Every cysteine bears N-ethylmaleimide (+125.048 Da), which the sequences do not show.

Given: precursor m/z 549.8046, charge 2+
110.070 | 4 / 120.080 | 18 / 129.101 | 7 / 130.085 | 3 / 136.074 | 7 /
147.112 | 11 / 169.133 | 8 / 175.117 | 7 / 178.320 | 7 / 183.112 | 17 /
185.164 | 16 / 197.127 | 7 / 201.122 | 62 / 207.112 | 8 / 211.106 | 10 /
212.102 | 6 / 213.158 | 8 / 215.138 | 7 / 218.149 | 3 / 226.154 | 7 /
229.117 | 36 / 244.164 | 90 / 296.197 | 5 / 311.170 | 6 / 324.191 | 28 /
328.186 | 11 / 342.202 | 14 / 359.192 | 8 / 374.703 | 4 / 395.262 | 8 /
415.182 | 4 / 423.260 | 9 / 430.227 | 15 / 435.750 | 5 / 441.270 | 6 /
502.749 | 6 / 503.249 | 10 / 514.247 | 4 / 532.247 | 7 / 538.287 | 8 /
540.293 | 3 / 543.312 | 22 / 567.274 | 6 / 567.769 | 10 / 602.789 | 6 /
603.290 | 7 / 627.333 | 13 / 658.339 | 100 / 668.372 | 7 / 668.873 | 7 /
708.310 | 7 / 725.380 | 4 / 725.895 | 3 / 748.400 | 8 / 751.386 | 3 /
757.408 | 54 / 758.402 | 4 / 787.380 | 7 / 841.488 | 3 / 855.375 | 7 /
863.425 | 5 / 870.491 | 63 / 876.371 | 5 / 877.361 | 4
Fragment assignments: 129.101: y1-H2O | 130.085: y1-NH3 | 147.112: y1 | 185.164: VL-CO internal | 201.122: a2 | 211.106: b2-H2O | 213.158: VL internal | 226.154: y2-H2O | 229.117: b2 | 244.164: y2 | 324.191: b3-H2O | 328.186: LVD internal | 342.202: b3 | 359.192: y3 | 415.182: DIAD internal | 423.260: b4-H2O | 430.227: y4 | 435.750: y8++ | 441.270: b4 | 538.287: b5-H2O | 543.312: y5 | 658.339: y6 | 757.408: y7 | 870.491: y8
Best hit: EVLVDIADPK
Confidence: 99%
Other possibilities: none close
Modified residues: none
Elemental formula: C49H83N11O17
Calculated mass: 1097.5968 Da
Explained intensity: 69%
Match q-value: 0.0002
Observed mass: 1097.595 Da
Order not fixed by the main ion series: E1-V2

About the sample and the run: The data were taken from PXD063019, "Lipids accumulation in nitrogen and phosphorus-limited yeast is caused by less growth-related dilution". Species listed for the study: Yarrowia lipolytica and Rhodotorula toruloides. Experimental condition: strain: IFO0880; material: cells; method: label-free data-dependent acquisition, Orbitrap Fusion Lumos. The digesting enzyme was trypsin. The experiment used HCD for fragmentation.